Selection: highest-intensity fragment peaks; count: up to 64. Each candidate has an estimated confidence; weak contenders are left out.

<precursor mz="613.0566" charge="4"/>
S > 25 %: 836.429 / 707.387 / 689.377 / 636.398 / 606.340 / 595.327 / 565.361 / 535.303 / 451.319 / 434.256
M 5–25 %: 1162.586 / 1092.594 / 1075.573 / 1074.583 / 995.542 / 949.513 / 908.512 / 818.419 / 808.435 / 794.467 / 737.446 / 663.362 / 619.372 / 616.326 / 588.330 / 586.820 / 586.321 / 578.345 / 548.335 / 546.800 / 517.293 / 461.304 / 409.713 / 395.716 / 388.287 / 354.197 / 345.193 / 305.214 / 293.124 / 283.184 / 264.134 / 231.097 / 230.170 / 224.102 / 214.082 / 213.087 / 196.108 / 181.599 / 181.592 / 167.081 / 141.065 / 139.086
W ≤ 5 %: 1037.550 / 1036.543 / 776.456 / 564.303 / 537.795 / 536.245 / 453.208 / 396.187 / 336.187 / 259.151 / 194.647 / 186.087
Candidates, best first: {"[TMTpro]-ETATELSGS[Phospho]PPSNGTANK[TMTpro]": 0.95}
Modified residues: a TMTpro tag on the N-terminus, phosphorylation on S9 and a TMTpro tag on K18; Formula: C87[13C]14H168N23[15N]4O40P; Theoretical neutral mass: 2448.2031 Da; Precursor error: -2.4 ppm; Backbone bonds with an ion: 16 of 17; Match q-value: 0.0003; Measured neutral mass: 2448.197 Da
Peak labels: 186.087 int AN | 213.087 int TE-H2O | 231.097 int TE | 283.184 y2 2+ | 305.214 whole tag | 396.187 int PPSN | 434.256 b1 | 451.319 y1 | 453.208 int PPSNG | 517.293 b2-H2O | 535.303 b2 | 537.795 y8-H2O 2+ | 546.800 y8 2+ | 548.335 y2-NH3 | 565.361 y2 | 578.345 a3 | 586.321 y9-H2O 2+ | 586.820 y9-H2O 2+ iso1 | 588.330 b3-H2O | 595.327 y9 2+ | 606.340 b3 | 619.372 y3-NH3 | 636.398 y3 | 689.377 b4-H2O | 707.387 b4 | 737.446 y4 | 776.456 y5-H2O | 794.467 y5 | 808.435 a5 | 818.419 b5-H2O | 836.429 b5 | 908.512 y6 | 949.513 b6 | 995.542 y7 | 1036.543 b7 | 1037.550 b7 iso1 | 1074.583 y8-H2O | 1092.594 y8 | 1162.586 b9-H3PO4

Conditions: organism=Mus musculus. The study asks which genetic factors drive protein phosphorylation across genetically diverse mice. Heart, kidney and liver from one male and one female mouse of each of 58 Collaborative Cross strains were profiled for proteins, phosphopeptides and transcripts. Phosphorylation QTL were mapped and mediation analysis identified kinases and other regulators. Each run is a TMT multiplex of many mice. Protease used: trypsin. The data were collected using HCD fragmentation.